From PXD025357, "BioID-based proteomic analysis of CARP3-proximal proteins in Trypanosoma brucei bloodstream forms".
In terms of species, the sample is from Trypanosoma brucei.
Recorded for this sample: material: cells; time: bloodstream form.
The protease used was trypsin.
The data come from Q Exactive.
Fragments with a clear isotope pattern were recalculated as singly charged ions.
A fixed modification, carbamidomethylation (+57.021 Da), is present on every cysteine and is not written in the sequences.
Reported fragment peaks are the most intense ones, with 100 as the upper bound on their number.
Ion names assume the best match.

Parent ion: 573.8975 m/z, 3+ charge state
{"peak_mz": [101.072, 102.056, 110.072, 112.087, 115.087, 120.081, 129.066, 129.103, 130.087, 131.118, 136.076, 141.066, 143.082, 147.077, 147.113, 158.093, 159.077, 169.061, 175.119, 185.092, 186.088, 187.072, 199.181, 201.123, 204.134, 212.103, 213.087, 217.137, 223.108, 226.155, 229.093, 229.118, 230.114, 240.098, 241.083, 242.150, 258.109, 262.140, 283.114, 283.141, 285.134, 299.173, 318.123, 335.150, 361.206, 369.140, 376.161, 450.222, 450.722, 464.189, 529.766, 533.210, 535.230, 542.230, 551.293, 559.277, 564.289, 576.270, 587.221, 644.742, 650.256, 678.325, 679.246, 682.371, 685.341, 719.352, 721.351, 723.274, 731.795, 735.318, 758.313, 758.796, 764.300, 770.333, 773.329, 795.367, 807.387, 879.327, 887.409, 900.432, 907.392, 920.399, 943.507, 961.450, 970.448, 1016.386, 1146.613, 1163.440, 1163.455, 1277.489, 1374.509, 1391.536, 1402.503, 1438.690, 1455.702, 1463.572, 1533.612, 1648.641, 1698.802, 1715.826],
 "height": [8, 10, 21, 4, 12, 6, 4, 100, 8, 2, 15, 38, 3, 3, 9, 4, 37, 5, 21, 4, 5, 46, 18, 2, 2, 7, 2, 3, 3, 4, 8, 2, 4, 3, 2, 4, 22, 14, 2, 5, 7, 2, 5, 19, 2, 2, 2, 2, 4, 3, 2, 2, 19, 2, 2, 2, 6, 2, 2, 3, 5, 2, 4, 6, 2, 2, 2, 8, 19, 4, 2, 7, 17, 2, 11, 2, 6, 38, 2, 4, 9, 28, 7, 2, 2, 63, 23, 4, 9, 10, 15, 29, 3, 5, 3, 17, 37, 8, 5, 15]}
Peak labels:
imm. E	102.056
imm. H	110.072
imm. R-NH3	112.087
int(AA-CO)	115.087
imm. F	120.081
int(AA)	143.082
y(1)-NH3	158.093
a(2)	159.077
b(2)-H2O	169.061
y(1)	175.119
int(AN)	186.088
b(2)	187.072
int(NN)	229.093
a(3)	230.114
b(3)-H2O	240.098
b(3)	258.109
int(FH)	285.134
y(2)-NH3	318.123
y(2)	335.150
int(NNF)	376.161
y(3)	464.189
y(4)	535.230
y(5)	650.256
y(12)-NH3^2	723.274
y(12)^2	731.795
y(13)-H2O^2	758.313
y(13)-NH3^2	758.796
y(6)	764.300
y(7)	879.327
y(8)	1016.386
y(9)	1163.455
y(10)	1277.489
y(11)-NH3	1374.509
y(11)	1391.536
y(13)	1533.612
y(14)	1648.641
Assignment: ADAANNFHDNDAECR
Confidence in the match: 99%
Modifications: only the fixed ones
Elemental formula: C67H98N24O28S
Theoretical neutral mass: 1718.6703 Da
Error: +0.2 ppm
Intensity explained: 53%
Bond coverage: 14 of 14
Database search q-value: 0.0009
Protein: Variant surface glycoprotein MITAT 1.2 (P26332)
Location: 200-214
Measured neutral mass: 1718.671 Da
Termini: one end was not made by the enzyme